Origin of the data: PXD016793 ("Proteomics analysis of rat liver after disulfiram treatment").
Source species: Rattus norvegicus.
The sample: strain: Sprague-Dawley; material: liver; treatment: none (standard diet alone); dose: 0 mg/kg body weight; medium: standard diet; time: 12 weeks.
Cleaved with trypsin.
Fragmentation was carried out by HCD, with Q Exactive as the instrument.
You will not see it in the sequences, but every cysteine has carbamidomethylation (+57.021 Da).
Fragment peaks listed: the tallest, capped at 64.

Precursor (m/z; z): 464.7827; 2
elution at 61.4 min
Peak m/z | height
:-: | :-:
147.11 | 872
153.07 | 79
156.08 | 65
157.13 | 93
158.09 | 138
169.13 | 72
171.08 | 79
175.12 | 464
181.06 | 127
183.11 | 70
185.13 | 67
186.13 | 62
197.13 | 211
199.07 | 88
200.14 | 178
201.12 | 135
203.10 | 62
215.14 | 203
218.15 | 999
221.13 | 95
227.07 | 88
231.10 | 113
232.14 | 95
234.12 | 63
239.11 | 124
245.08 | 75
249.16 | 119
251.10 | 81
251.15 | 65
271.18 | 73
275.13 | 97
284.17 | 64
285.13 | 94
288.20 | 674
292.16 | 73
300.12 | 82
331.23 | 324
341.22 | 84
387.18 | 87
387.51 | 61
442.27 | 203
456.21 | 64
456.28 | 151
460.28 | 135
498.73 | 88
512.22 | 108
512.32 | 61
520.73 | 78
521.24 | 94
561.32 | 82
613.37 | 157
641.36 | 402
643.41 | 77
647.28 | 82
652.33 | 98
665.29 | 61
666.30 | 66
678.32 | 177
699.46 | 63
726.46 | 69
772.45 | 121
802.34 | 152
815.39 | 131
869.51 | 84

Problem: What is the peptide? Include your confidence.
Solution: RELIELR
Match confidence: probable

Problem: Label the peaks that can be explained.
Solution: {"158.09": "y1-17", "175.12": "y1", "271.18": "y2-17", "288.20": "y2", "512.32": "b4", "613.37": "a5", "641.36": "b5", "643.41": "y5", "772.45": "y6"}

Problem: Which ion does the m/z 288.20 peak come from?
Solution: The peak at m/z 288.20 is y2: the last 2 residues (LR), charge 1+.

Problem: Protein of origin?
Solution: RCG52996, isoform CRA_a (Tfg, Q6AYR1), residues 107 to 113.

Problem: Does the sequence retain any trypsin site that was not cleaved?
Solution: Cleavage did not occur after R1; the total is 1.